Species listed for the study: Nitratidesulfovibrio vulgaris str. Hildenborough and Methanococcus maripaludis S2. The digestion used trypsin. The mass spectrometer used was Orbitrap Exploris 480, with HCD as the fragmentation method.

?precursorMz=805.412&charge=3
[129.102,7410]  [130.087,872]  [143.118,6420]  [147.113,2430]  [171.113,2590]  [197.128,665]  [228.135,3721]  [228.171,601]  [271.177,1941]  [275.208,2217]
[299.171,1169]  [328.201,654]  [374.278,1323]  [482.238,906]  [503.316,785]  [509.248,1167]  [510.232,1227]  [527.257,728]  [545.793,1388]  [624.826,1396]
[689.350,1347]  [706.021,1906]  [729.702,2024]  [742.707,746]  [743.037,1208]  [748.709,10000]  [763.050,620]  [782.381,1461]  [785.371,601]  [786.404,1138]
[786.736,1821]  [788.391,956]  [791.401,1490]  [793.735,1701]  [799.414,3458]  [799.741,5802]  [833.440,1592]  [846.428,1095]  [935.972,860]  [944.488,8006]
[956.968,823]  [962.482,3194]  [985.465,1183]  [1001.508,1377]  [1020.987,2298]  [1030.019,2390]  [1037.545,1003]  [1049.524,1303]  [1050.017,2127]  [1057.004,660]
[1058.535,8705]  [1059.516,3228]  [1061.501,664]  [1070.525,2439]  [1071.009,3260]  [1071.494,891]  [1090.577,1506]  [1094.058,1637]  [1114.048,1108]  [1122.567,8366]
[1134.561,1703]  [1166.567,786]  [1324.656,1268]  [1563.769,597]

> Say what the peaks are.
129.10 -> y1-18, 130.09 -> y1-17, 143.12 -> a2, 147.11 -> y1, 171.11 -> b2, 197.13 -> int PV, 228.14 -> b3, 228.17 -> int VK, 271.18 -> a4, 275.21 -> y2, 299.17 -> b4, 374.28 -> y3, 503.32 -> y4, 509.25 -> b7-18, 510.23 -> b7-17, 527.26 -> b7, 545.79 -> y9^2, 624.83 -> y11^2, 689.35 -> y12^2, 729.70 -> y21^3, 748.71 -> y22^3, 782.38 -> y14^2, 786.40 -> y23^3, 786.74 -> y23^3 isotope, 791.40 -> b17^2, 799.41 -> prec-18^3, 799.74 -> prec-17^3, 833.44 -> y7, 846.43 -> y15^2, 935.97 -> y17-17^2, 944.49 -> y17^2, 962.48 -> y8, 1001.51 -> y18^2, 1020.99 -> b21^2, 1030.02 -> y19^2, 1037.55 -> b12, 1049.52 -> y20-18^2, 1050.02 -> y20-17^2, 1058.54 -> y20^2, 1061.50 -> b22-18^2, 1070.53 -> b22^2, 1090.58 -> y9, 1094.06 -> y21^2, 1114.05 -> y22-17^2, 1122.57 -> y22^2, 1134.56 -> b23^2, 1166.57 -> b13, 1324.66 -> b15, 1563.77 -> y14

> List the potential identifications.
GLGAGGNPVKGEESAKENSEEVKK
Estimated probability: 99%